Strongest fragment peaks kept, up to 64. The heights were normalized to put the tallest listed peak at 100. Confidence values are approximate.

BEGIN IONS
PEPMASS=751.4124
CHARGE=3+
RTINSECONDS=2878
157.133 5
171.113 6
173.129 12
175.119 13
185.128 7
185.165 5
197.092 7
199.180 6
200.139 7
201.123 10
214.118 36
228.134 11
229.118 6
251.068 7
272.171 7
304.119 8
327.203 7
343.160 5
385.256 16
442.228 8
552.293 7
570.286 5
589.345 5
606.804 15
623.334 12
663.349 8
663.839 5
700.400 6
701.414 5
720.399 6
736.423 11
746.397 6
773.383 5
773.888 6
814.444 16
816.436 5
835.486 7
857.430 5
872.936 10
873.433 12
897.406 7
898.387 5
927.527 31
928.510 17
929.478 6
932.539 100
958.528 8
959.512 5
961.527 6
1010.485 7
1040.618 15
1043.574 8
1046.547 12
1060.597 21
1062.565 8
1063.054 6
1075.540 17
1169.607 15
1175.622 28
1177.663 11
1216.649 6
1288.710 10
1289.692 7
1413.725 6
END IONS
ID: KSDEAVNLAFHILNTVDIPR (fairly high, 90%)
Modified residues: none
Precursor error: +8.6 ppm
Explained intensity: 26%
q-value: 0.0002
Order taken from the database: S2-D3, E4-L8, A9-F10, T15-D17
Peak annotations:
927.527  y8
1075.540  b10
385.256  y3
814.444  y7
606.804  b11 2+
1040.618  y9
175.119  y1
1177.663  y10
663.349  b12 2+
1062.565  y19 2+
327.203  VNL internal
272.171  y2
700.400  y6
961.527  y17 2+
589.345  y10 2+
857.430  b8

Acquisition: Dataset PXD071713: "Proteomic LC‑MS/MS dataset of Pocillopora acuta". Sampled organism(s): Pocillopora acuta. The sample: material: whole larvae (pool of 10); time: planula larva. Digested with trypsin. Measured on Q Exactive HF (HCD).